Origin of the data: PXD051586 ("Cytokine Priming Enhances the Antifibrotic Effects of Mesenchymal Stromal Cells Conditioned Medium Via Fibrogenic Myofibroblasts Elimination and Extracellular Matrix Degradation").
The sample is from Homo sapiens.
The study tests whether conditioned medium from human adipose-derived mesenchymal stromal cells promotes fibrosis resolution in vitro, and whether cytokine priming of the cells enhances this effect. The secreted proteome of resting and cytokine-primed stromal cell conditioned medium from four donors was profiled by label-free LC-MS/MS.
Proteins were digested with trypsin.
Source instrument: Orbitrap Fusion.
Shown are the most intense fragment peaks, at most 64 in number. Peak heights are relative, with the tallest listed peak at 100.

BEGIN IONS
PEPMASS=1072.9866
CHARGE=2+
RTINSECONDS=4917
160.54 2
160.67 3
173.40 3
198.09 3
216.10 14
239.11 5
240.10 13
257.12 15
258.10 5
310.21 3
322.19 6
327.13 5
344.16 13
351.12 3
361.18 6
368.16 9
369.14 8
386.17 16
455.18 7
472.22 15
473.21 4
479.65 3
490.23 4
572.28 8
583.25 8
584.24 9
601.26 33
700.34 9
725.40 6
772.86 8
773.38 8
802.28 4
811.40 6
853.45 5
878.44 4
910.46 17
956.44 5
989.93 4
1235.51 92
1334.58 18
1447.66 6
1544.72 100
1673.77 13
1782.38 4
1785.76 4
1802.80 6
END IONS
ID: SQQQEPLVC[Carboxymethyl]PNYQSYFR (99%)
PTMs: carboxymethylation on C9
Formula: C94H137N25O31S
Calculated mass: 2143.9633 Da
Share of listed intensity explained: 81%
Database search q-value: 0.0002
Neutral mass: 2143.959 Da
Stretches of unproven order: S1-Q2, C9-Y12, S14-Y15, F16-R17
Assigned peaks: 322.19 y2 | 572.28 y4 | 700.34 y5 | 1235.51 y9 | 1334.58 y10 | 1447.66 y11 | 1544.72 y12 | 772.86 y12++ | 1673.77 y13 | 216.10 b2 | 344.16 b3 | 472.22 b4 | 601.26 b5 | 811.40 b7 | 910.46 b8 | 956.44 y15-H2O++ | 198.09 b2-H2O | 327.13 b3-NH3 | 455.18 b4-NH3 | 583.25 b5-H2O | 584.24 b5-NH3 | 257.12 int. QQ | 310.21 int. PLV | 368.16 int. QQE-H2O | 386.17 int. QQE